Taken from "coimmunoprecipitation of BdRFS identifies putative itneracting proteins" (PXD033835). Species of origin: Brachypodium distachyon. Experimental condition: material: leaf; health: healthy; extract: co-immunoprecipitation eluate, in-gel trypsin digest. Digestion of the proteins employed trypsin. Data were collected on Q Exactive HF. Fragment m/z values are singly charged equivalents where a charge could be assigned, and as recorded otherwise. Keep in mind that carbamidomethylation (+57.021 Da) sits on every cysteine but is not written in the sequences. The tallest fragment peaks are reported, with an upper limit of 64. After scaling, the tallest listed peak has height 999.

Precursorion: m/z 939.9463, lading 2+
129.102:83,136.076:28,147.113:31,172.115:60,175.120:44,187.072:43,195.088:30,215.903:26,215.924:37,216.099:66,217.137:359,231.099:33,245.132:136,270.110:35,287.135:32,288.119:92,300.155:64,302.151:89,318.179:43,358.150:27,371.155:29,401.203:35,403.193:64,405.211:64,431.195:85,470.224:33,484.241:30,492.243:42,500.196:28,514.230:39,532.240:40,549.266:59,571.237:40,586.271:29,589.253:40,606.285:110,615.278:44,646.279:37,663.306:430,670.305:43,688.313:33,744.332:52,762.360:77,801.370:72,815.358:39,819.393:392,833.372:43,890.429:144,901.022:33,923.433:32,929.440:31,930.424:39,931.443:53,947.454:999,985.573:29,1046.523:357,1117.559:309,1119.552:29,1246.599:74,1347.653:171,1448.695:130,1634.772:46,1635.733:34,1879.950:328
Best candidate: MIGETTEAVGAGVGGGSSGNK (very high)
Molecular formula: C75H127N23O31S | Theoretical neutral mass: 1877.8789 Da | Bond coverage: 18 of 20 | From protein: Clp R domain-containing protein (LOC100825356, I1ITH3) | Position in protein: 229-249 | Observed mass: 1877.878 Da | Order not fixed by the main ion series: M1-I2, G19-N20
Fragment annotation:
129.102:83 y1-H2O,136.076:28 ?,147.113:31 y1,172.115:60 ?,175.120:44 ?,187.072:43 GE internal,195.088:30 ?,215.903:26 ?,215.924:37 ?,216.099:66 ?,217.137:359 a2,231.099:33 ET internal,245.132:136 b2,270.110:35 GET-H2O internal,287.135:32 ?,288.119:92 GET internal,300.155:64 IGE internal,302.151:89 b3,318.179:43 y3,358.150:27 ?,371.155:29 ?,401.203:35 y10-H2O²⁺,403.193:64 ?,405.211:64 y4,431.195:85 b4,470.224:33 ?,484.241:30 ?,492.243:42 y5,500.196:28 ?,514.230:39 b5-H2O,532.240:40 b5,549.266:59 y6,571.237:40 ?,586.271:29 ?,589.253:40 y7-NH3,606.285:110 y7,615.278:44 b6-H2O,646.279:37 y8-NH3,663.306:430 y8,670.305:43 ?,688.313:33 ?,744.332:52 b7-H2O,762.360:77 y9,801.370:72 ?,815.358:39 b8-H2O,819.393:392 y10,833.372:43 b8,890.429:144 y11,901.022:33 ?,923.433:32 ?,929.440:31 y12-H2O,930.424:39 y12-NH3,931.443:53 precursor-NH3²⁺,947.454:999 y12,985.573:29 ?,1046.523:357 y13,1117.559:309 y14,1119.552:29 ?,1246.599:74 y15,1347.653:171 y16,1448.695:130 y17,1634.772:46 y19,1635.733:34 ?,1879.950:328 ?